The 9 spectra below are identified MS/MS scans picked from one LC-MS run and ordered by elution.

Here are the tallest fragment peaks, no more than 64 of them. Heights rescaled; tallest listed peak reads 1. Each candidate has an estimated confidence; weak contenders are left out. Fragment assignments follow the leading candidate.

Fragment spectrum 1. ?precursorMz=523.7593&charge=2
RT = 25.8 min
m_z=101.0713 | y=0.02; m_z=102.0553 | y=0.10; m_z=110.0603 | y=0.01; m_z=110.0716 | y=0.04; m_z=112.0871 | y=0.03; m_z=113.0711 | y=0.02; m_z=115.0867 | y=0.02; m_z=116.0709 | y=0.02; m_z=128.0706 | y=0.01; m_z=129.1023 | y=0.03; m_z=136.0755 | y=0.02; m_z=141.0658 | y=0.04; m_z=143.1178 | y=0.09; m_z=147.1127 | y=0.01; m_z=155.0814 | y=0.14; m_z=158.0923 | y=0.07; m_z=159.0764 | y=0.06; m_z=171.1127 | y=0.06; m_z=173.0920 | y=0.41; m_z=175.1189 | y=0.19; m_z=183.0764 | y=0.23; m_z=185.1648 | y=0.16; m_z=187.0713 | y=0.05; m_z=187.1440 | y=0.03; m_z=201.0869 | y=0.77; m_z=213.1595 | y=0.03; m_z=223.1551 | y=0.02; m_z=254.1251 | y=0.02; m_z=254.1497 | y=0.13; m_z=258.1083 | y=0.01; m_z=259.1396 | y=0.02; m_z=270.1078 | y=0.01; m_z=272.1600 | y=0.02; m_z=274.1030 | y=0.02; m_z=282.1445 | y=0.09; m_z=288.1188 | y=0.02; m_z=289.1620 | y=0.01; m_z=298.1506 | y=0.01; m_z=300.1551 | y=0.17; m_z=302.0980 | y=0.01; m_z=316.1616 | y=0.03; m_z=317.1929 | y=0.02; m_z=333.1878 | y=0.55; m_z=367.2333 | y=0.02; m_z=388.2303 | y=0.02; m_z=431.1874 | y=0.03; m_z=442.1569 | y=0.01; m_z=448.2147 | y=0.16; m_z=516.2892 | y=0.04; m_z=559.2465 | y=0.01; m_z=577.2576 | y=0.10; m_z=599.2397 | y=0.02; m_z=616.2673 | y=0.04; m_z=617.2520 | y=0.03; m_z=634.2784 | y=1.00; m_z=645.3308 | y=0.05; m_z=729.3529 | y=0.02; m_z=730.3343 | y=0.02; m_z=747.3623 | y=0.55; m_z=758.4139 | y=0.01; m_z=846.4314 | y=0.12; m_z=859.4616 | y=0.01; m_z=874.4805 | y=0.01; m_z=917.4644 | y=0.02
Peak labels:
- 175.1189: y1+
- 333.1878: y3+
- 448.2147: y4+
- 577.2576: y5+
- 634.2784: y6+
- 747.3623: y7+
- 846.4314: y8+
- 917.4644: y9+
- 201.0869: b2+
- 300.1551: b3+
- 158.0923: y1-NH3+
- 259.1396: y2-NH3+
- 316.1616: y3-NH3+
- 431.1874: y4-NH3+
- 559.2465: y5-H2O+
- 616.2673: y6-H2O+
- 617.2520: y6-NH3+
- 729.3529: y7-H2O+
- 730.3343: y7-NH3+
- 183.0764: b2-H2O+
- 282.1445: b3-H2O+
- 102.0553: a1+
- 173.0920: a2+
- 272.1600: a3+
- 141.0658: int(GT-H2O)
- 143.1178: int(AV-CO)
- 159.0764: int(GT)
- 171.1127: int(AV)
- 185.1648: int(VI-CO)
- 187.0713: int(GE)
- 213.1595: int(VI)
- 274.1030: int(DGT)
- 302.0980: int(GED)
- 112.0871: immonium R-NH3
Proposed peptide: EAVIGEDGTR, 99%

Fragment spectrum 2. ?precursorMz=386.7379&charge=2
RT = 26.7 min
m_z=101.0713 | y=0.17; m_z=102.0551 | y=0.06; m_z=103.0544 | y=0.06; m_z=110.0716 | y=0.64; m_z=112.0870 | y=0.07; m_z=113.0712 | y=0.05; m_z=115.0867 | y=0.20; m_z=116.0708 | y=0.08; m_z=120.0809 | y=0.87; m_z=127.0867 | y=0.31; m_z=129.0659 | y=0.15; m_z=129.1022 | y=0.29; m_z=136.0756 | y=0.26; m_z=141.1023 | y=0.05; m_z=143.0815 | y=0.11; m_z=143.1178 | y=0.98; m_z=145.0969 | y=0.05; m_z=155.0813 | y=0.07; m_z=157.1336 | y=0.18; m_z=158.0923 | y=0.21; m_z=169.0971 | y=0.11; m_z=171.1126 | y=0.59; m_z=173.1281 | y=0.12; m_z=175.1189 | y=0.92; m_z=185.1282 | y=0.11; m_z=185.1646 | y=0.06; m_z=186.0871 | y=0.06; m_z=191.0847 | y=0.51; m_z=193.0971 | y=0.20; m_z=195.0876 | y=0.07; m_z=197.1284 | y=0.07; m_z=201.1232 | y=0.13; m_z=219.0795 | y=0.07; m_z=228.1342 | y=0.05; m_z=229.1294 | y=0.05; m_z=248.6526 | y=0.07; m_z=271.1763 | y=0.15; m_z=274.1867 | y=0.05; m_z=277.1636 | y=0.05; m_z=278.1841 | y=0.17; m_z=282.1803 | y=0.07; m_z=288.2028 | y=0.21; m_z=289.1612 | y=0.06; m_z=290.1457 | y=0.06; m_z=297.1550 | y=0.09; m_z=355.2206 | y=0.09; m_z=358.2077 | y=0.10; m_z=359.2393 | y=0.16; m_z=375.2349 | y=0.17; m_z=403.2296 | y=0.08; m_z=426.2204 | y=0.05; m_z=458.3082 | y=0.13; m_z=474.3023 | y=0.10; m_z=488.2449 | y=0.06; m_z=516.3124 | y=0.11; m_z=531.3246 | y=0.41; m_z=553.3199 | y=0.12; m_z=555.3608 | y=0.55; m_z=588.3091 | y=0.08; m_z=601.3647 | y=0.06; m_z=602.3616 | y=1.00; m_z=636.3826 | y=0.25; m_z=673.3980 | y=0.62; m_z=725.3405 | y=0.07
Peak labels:
- 175.1189: y1+
- 288.2028: y2+
- 375.2349: y3+
- 474.3023: y4+
- 531.3246: y5+
- 602.3616: y6+
- 673.3980: y7+
- 171.1126: b2+
- 158.0923: y1-NH3+
- 271.1763: y2-NH3+
- 358.2077: y3-NH3+
- 143.1178: a2+
- 101.0713: int(AG-CO)
- 115.0867: int(AA-CO)
- 129.0659: int(AG)
- 143.0815: int(AA)
- 173.1281: int(SI-CO)
- 201.1232: int(SI)
- 228.1342: int(AGV)
- 112.0870: immonium R-NH3
Proposed peptide: VAAGVSIR, 99%

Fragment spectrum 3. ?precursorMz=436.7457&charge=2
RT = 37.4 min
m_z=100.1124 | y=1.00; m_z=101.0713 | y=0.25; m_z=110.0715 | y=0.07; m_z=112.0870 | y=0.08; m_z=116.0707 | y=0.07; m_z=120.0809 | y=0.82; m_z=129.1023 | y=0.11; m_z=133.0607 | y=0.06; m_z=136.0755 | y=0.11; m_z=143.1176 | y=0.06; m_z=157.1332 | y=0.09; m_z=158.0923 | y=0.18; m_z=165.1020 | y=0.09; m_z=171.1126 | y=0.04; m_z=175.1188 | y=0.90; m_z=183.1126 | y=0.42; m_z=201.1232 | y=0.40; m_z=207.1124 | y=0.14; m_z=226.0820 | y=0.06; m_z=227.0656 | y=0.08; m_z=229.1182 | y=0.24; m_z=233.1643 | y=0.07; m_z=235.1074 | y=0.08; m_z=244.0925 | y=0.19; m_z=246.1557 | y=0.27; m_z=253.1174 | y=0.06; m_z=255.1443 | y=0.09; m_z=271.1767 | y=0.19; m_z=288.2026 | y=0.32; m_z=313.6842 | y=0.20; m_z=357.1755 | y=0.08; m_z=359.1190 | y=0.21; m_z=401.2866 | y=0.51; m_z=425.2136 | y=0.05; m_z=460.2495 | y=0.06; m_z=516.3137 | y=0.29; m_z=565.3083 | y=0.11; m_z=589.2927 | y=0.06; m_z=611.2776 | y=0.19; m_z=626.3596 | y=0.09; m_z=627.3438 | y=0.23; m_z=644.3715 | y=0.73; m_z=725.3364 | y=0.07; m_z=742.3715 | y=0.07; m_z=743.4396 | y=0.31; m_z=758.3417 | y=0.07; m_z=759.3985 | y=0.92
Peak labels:
- 175.1188: y1+
- 288.2026: y2+
- 401.2866: y3+
- 516.3137: y4+
- 644.3715: y5+
- 759.3985: y6+
- 229.1182: b2+
- 357.1755: b3+
- 158.0923: y1-NH3+
- 271.1767: y2-NH3+
- 626.3596: y5-H2O+
- 627.3438: y5-NH3+
- 313.6842: y5-H2O++
- 742.3715: y6-NH3+
- 201.1232: a2+
- 244.0925: int(DQ)
- 359.1190: int(DQD)
- 101.0713: immonium Q
- 112.0870: immonium R-NH3
Proposed peptide: LDQDILR, 99%

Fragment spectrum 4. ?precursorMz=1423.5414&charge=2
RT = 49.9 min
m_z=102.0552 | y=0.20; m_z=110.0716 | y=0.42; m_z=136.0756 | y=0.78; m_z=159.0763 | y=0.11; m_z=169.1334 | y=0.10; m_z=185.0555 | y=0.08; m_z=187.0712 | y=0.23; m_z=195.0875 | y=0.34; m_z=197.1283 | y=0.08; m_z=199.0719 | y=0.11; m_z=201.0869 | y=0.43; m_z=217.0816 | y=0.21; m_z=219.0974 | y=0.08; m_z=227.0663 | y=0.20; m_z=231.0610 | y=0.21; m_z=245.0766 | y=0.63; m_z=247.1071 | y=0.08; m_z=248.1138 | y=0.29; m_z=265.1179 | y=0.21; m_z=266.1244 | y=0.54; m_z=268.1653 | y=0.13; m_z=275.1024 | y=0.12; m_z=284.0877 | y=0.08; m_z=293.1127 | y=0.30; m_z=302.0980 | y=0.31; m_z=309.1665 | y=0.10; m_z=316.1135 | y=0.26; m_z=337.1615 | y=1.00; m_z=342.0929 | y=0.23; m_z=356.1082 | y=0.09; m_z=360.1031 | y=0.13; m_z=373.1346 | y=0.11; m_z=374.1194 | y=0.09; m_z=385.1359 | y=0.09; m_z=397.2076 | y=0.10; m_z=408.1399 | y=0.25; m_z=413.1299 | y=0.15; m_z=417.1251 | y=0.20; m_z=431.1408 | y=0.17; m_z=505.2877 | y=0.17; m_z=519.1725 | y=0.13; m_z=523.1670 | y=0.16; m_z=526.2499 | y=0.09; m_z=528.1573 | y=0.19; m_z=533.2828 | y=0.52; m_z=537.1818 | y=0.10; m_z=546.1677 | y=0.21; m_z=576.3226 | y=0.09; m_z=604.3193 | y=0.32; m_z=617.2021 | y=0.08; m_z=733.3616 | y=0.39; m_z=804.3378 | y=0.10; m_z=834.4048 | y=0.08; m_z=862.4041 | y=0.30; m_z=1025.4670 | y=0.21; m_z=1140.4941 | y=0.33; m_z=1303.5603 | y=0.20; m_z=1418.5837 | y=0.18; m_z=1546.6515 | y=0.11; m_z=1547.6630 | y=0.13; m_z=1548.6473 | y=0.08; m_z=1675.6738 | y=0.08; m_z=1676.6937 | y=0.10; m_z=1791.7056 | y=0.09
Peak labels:
- 219.0974: y2+
- 195.0875: b2+
- 266.1244: b3+
- 337.1615: b4+
- 533.2828: b6+
- 604.3193: b7+
- 733.3616: b8+
- 862.4041: b9+
- 1025.4670: b10+
- 1140.4941: b11+
- 1303.5603: b12+
- 1418.5837: b13+
- 1546.6515: b15+
- 1675.6738: b16+
- 201.0869: y2-H2O+
- 316.1135: y3-H2O+
- 617.2021: y6-H2O+
- 248.1138: b3-H2O+
- 309.1665: a4+
- 505.2877: a6+
- 576.3226: a7+
- 834.4048: a9+
- 159.0763: int(DA-CO)
- 169.1334: int(PV-CO)
- 187.0712: int(DA)
- 197.1283: int(PV)
- 217.0816: int(ED-CO)
- 227.0663: int(ED-H2O)
- 231.0610: int(DD)
- 245.0766: int(ED)
- 265.1179: int(EY-CO)
- 268.1653: int(APV)
- 275.1024: int(EY-H2O)
- 293.1127: int(EY)
- 302.0980: int(DDA)
- 342.0929: int(EDD-H2O)
- 356.1082: int(EDE-H2O)
- 360.1031: int(EDD)
- 373.1346: int(DGAE)
- 374.1194: int(EDE)
- 397.2076: int(PVAE)
- 408.1399: int(EYD)
- 417.1251: int(DDAD)
- 431.1408: int(EDDA)
- 523.1670: int(YEDD)
- 526.2499: int(PVAEE)
- 537.1818: int(EEYD)
- 102.0552: immonium E
- 110.0716: immonium H
- 136.0756: immonium Y
- 1547.6630: b15+ iso1
Proposed peptide: HGAAPVAEEYDYDGAEDEYEDDADEA, 99%

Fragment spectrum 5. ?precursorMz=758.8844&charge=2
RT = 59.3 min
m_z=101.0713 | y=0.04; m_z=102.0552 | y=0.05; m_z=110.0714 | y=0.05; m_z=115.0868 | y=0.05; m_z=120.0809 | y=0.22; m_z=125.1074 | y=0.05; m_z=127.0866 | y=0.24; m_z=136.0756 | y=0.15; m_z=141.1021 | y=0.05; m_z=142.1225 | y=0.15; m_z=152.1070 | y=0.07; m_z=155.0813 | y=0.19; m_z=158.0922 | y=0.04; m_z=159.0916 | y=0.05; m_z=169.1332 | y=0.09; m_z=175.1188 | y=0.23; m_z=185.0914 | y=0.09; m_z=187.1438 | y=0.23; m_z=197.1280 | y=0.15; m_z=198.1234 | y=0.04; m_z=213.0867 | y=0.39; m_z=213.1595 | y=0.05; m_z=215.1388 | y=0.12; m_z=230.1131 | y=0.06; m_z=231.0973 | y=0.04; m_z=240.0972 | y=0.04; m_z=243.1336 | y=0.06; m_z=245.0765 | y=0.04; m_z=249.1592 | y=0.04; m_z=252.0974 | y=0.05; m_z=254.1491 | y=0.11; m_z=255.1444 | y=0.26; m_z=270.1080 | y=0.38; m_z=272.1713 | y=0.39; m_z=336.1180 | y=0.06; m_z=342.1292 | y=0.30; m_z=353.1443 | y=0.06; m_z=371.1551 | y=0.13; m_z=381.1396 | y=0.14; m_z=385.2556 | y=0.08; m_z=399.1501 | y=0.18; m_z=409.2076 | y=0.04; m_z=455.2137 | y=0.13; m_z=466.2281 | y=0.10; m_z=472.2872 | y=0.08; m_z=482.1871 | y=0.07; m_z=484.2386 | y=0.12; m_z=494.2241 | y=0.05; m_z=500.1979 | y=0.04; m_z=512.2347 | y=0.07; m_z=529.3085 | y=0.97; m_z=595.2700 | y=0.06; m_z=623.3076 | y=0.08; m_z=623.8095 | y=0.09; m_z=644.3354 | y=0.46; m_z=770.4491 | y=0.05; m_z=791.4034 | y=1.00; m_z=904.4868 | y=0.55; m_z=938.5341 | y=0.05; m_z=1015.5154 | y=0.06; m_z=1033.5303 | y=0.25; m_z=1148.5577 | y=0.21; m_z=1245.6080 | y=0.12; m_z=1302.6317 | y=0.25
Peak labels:
- 175.1188: y1+
- 272.1713: y2+
- 385.2556: y3+
- 472.2872: y4+
- 529.3085: y5+
- 644.3354: y6+
- 791.4034: y7+
- 904.4868: y8+
- 1033.5303: y9+
- 1148.5577: y10+
- 623.3076: y11++
- 1302.6317: y12+
- 215.1388: b2+
- 484.2386: b5+
- 1245.6080: b12+
- 158.0922: y1-NH3+
- 255.1444: y2-NH3+
- 1015.5154: y9-H2O+
- 197.1280: b2-H2O+
- 254.1491: b3-H2O+
- 466.2281: b5-H2O+
- 595.2700: b6-H2O+
- 187.1438: a2+
- 127.0866: int(GP-CO)
- 155.0813: int(GP)
- 185.0914: int(PD-CO)
- 213.0867: int(PD)
- 243.1336: int(EL)
- 245.0765: int(DE)
- 270.1080: int(GPD)
- 342.1292: int(PDE)
- 371.1551: int(TGPD)
- 399.1501: int(GPDE)
- 455.2137: int(PDEL)
- 102.0552: immonium E
- 120.0809: immonium F
- 623.8095: y11++ iso1
Proposed peptide: LTGPDELFDGSLPR, 99%

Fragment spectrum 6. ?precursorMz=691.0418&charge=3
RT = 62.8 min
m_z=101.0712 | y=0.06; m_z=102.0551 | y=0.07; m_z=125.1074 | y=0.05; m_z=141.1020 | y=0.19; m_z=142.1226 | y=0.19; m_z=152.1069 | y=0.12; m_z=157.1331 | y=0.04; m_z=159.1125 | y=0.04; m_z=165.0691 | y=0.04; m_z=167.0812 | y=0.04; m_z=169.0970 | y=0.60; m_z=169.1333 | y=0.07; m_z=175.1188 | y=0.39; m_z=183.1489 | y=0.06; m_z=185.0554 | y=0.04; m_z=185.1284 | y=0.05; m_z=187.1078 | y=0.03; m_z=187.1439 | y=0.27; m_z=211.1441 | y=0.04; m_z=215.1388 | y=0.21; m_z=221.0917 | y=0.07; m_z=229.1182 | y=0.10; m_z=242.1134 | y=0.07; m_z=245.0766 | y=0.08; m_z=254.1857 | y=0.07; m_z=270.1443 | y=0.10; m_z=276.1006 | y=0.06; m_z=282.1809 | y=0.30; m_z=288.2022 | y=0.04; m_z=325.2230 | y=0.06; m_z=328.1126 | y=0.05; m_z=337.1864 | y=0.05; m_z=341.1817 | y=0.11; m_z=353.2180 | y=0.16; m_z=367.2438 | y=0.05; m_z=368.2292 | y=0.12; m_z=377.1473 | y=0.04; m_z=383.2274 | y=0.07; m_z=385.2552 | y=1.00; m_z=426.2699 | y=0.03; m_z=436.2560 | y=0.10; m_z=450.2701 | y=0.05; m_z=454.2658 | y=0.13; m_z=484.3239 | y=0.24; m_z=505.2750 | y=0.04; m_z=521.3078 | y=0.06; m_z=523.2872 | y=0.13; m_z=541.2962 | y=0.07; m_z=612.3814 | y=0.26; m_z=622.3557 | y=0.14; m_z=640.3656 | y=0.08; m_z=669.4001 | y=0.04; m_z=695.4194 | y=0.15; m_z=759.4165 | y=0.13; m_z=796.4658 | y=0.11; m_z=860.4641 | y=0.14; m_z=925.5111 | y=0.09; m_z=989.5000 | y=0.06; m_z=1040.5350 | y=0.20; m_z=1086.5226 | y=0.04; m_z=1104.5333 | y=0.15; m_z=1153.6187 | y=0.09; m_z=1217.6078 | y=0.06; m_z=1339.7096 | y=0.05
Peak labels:
- 175.1188: y1+
- 288.2022: y2+
- 385.2552: y3+
- 484.3239: y4+
- 612.3814: y5+
- 759.4165: y6+
- 860.4641: y7+
- 989.5000: y8+
- 1104.5333: y9+
- 1217.6078: y10+
- 215.1388: b2+
- 383.2274: b4+
- 367.2438: y3-H2O+
- 368.2292: y3-NH3+
- 695.4194: y6-CH4SO+
- 796.4658: y7-CH4SO+
- 925.5111: y8-CH4SO+
- 1040.5350: y9-CH4SO+
- 1086.5226: y9-H2O+
- 1153.6187: y10-CH4SO+
- 187.1439: a2+
- 141.1020: int(PA-CO)
- 157.1331: int(AI-CO)
- 159.1125: int(SV-CO)
- 169.0970: int(PA)
- 183.1489: int(PL-CO)
- 185.1284: int(AI)
- 187.1078: int(SV)
- 211.1441: int(PL)
- 229.1182: int(ID)
- 245.0766: int(DE)
- 270.1443: int(TPA)
- 276.1006: int(M(ox)Q)
- 282.1809: int(PAI)
- 353.2180: int(PAIA)
- 377.1473: int(TM(ox)Q)
- 454.2658: int(PAIAT)
- 541.2962: int(PAIATS)
- 101.0712: immonium Q
- 102.0551: immonium E
Proposed peptide: LTPAIATSVIDETM(ox)QVPLR, 95%

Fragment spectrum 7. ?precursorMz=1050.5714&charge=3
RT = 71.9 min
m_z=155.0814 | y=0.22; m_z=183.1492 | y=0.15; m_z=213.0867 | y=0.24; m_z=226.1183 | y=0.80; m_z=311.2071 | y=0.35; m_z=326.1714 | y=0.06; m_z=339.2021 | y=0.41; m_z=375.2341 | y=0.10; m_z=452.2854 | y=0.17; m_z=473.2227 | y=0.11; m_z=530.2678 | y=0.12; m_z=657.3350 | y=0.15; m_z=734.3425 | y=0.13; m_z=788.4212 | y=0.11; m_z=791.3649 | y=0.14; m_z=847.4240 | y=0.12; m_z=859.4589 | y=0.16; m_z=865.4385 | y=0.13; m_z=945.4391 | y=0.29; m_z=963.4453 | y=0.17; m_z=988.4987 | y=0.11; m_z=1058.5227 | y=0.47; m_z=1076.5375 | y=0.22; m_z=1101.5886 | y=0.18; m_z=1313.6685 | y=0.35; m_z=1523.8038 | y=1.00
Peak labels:
- 375.2341: y3+
- 788.4212: y8+
- 859.4589: y9+
- 988.4987: y10+
- 1101.5886: y11+
- 1313.6685: y13+
- 657.3350: y13++
- 1523.8038: y15+
- 791.3649: b7+
- 963.4453: b9+
- 1076.5375: b10+
- 945.4391: b9-H2O+
- 473.2227: b9-H2O++
- 1058.5227: b10-H2O+
- 155.0814: int(PG)
- 213.0867: int(PD)
- 226.1183: int(PGA)
- 326.1714: int(LPD)
- 339.2021: int(IPGA)
- 452.2854: int(PGAIL)
Proposed peptide: NPHEAEIATIPGAILVPLPDIEAGAGVETVR, 90%

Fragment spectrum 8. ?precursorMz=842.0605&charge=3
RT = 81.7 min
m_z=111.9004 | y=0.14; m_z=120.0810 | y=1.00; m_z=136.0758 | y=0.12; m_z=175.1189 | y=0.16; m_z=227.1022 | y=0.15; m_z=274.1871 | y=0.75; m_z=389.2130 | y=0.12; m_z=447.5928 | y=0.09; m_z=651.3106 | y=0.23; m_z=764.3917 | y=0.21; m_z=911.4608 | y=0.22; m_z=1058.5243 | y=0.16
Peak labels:
- 175.1189: y1+
- 274.1871: y2+
- 389.2130: y3+
- 651.3106: y5+
- 764.3917: y6+
- 911.4608: y7+
- 1058.5243: y8+
- 227.1022: int(PE)
- 120.0810: immonium F
- 136.0758: immonium Y
Proposed peptide: ASGIGDTAYFGPEAEFFIFDDVR, 90%

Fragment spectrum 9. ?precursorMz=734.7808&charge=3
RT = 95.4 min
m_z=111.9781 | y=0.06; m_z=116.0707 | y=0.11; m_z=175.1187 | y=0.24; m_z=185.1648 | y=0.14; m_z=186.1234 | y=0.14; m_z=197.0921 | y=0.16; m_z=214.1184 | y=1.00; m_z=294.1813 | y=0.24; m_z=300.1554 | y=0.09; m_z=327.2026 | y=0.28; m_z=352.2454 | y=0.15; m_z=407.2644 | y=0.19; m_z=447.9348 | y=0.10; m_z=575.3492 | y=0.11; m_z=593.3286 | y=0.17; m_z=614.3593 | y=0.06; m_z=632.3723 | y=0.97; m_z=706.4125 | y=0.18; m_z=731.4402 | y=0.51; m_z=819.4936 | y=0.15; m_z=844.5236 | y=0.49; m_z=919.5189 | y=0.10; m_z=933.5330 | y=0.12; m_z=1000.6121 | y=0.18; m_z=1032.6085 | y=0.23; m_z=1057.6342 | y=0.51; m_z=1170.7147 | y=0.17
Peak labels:
- 175.1187: y1+
- 575.3492: y5+
- 632.3723: y6+
- 731.4402: y7+
- 844.5236: y8+
- 1000.6121: y10+
- 1057.6342: y11+
- 1170.7147: y12+
- 214.1184: b2+
- 327.2026: b3+
- 919.5189: b9+
- 1032.6085: b10+
- 614.3593: y6-H2O+
- 197.0921: b2-NH3+
- 186.1234: a2+
- 294.1813: int(PPV)
- 300.1554: int(LGE)
- 407.2644: int(LPPV)
- 593.3286: int(PPVLGE)
Proposed peptide: VNLPPVLGELLGGVLVGTSVLR, 99%

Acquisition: Taxonomy: Synechococcus elongatus PCC 7942 = FACHB-805. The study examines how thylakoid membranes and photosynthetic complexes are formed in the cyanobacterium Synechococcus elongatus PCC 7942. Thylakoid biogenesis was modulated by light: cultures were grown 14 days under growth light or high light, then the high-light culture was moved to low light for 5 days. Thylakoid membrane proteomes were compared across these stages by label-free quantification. Conditions of this sample: strain: PCC 7942; material: isolated thylakoid membranes; genotype: wild type; medium: BG11; treatment: growth light (40 µmol photons m-2 s-1); time: 14 days. Protease used: trypsin. Instrument = Q Exactive.